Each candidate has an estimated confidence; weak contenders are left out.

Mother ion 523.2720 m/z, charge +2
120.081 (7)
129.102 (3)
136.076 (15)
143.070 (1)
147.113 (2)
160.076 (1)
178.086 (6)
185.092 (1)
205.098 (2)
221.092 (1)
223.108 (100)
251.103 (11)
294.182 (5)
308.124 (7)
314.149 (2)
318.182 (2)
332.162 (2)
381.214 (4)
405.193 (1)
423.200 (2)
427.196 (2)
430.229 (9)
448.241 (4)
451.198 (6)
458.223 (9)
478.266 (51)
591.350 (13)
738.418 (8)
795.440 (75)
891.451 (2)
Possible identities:
  SYGFLPSFK | near certain
Calculated mass: 1044.5280 Da
Precursor error: +1.4 ppm
Share of listed intensity explained: 88%
Backbone bonds with an ion: 7 of 8
Fragment matches: 147.11 y1 | 294.18 y2 | 381.21 y3 | 478.27 y4 | 591.35 y5 | 738.42 y6 | 795.44 y7 | 251.10 b2 | 308.12 b3 | 129.10 y1-H2O | 223.11 a2 | 185.09 internal PS | 205.10 internal GF | 221.09 internal YG | 314.15 internal PSF-H2O | 318.18 internal GFL | 332.16 internal PSF | 120.08 imm F | 136.08 imm Y

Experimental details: Digest: trypsin.